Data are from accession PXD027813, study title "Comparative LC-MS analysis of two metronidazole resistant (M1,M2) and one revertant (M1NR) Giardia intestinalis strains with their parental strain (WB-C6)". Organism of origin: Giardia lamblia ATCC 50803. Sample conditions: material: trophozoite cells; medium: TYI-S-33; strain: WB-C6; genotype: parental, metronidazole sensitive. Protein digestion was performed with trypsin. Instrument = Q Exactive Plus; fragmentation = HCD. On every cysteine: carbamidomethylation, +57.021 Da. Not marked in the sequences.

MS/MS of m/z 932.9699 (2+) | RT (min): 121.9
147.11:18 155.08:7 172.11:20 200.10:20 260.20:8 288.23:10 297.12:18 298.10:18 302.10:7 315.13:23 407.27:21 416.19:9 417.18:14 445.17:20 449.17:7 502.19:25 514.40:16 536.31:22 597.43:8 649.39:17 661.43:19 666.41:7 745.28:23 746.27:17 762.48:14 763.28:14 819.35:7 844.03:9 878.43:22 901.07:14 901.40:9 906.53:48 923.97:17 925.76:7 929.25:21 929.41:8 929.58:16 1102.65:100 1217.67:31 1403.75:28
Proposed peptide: QADFGEDPVGSIIEFLK (confidence 99%)
Modifications: none
Mass error: -0.1 ppm
Matched intensity: 72%
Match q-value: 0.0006
Source protein: Protein disulfide isomerase PDI4 (GL50803_00103713, A8B3I4)
Location: 311-327
Termini: one end was not made by the enzyme
Fragment matches: 147.11 y1, 172.11 a2, 200.10 b2, 260.20 y2, 297.12 b3-H2O, 298.10 b3-NH3, 302.10 internal GED, 315.13 b3, 407.27 y3, 445.17 b4-NH3, 449.17 internal DFGE, 502.19 b5-NH3, 536.31 y4, 649.39 y5, 745.28 b7-H2O, 746.27 b7-NH3, 762.48 y6, 763.28 b7, 906.53 y8, 923.97 precursor-H2O²⁺, 1102.65 y10, 1217.67 y11, 1403.75 y13